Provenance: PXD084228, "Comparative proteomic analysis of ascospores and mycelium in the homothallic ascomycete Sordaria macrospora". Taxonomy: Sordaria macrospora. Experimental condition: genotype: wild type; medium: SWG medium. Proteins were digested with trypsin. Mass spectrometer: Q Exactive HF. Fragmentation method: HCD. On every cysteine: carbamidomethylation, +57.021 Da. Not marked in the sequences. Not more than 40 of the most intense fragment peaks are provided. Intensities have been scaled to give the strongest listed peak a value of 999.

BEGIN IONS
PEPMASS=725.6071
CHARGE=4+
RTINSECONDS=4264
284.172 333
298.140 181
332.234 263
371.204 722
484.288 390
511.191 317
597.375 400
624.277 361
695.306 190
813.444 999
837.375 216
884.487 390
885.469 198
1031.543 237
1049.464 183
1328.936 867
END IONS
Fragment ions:
284.172  y2 +HK
371.204  y3 +S
484.288  y4 +L
597.375  y5 +I
813.444  y7 +SE
884.487  y8 +A
1031.543  y9 +F
511.191  b4
624.277  b5 +I
695.306  b6 +A
Sequences that fit:
* (-17.03)-QDFHIAGESYAGHYIPVFASEILSHK, probability 0.90
Mods: cyclisation to pyroglutamate on the N-terminus
Calculated monoisotopic mass: 2898.3977 Da
Precursor mass error: +0.6 ppm
Intensity explained: 69%
Bonds covered: 10 of 25
Protein match: Carboxypeptidase (SMACR_01911, A0A8S8ZX07)
Position in protein: 270-295